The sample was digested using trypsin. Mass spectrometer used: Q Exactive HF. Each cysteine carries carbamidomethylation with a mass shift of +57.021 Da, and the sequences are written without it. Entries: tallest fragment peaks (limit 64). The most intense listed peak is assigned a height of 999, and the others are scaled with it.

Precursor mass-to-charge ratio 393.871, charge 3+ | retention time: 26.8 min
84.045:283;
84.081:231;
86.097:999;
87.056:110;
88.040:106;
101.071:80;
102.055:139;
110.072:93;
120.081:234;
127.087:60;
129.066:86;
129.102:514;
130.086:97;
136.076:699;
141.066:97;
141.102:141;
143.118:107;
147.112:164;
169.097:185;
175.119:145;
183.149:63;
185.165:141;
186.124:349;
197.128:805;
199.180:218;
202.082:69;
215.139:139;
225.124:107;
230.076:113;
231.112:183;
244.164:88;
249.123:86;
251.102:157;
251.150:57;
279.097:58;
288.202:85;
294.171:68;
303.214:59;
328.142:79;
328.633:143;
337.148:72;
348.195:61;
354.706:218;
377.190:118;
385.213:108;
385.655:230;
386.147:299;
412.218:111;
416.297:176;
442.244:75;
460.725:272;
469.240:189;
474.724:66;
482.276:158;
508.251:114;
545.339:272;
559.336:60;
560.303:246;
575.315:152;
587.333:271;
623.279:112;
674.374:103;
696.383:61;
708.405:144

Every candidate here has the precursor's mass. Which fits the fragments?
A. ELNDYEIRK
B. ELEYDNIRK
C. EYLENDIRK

Choice A (ELNDYEIRK). Per candidate, the matched b and y ions number 8 for A, 4 for B and 3 for C.

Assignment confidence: near certain, 99%
Labelled peaks:
84.05 → immonium E-H2O
84.08 → immonium K-NH3
86.10 → immonium L/I
87.06 → immonium N
88.04 → immonium D
102.06 → a1
129.10 → y1-H2O
130.09 → y1-NH3
136.08 → immonium Y
147.11 → y1
215.14 → a2
225.12 → b2-H2O
303.21 → y2
354.71 → y5^2
412.22 → y6^2
416.30 → y3
460.73 → y7-NH3^2
469.24 → y7^2
545.34 → y4
708.41 → y5